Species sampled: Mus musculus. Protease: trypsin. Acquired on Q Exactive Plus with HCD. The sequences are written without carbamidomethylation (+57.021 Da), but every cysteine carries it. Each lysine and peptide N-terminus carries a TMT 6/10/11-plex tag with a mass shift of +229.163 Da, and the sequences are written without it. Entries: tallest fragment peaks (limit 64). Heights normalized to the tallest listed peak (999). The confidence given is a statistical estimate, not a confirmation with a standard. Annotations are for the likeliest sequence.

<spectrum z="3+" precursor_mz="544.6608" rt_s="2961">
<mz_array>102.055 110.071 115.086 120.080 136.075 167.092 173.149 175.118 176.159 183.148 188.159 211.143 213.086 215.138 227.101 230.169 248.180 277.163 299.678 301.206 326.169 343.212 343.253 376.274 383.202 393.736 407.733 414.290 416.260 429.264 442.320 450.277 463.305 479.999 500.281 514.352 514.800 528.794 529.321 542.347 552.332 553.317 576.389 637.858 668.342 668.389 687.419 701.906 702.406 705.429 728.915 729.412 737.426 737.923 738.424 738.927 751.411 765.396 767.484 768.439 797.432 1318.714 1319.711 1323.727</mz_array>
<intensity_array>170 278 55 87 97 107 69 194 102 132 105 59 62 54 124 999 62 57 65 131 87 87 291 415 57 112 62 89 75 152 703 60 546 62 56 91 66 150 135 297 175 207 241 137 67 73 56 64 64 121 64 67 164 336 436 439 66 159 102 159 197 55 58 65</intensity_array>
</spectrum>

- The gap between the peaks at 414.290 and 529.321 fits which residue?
  The two peaks differ by 115.031; this matches aspartate (D), residue mass 115.027.

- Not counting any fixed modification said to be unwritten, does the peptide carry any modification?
  None to report.

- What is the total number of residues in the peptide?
  It has 10 residues.

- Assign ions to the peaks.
  376.27 [y1]; 463.31 [y2]; 576.39 [y3]; 705.43 [y4]; 552.33 [y7²⁺]; 301.21 [b1]; 414.29 [b2]; 529.32 [b3]; 343.21 [b4²⁺]; 407.73 [b5²⁺]; 528.79 [b7²⁺]; 687.42 [y4-H2O]; 668.39 [b4-NH3]; 797.43 [b5-NH3]; 102.06 [imm E]; 230.17 [whole tag]

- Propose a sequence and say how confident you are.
  1. ALDRELELSK	near certain, 99%

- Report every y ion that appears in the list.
  y1, y2, y3, y4 and y7.

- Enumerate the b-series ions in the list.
  b1, b2, b3, b4, b5 and b7.

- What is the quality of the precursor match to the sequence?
  The mass error is -3.3 ppm, as the calculated m/z is 544.6626.

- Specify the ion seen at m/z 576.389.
  The ion observed at m/z 576.389 is y3. It represents the last 3 residues (LSK), charge 1+.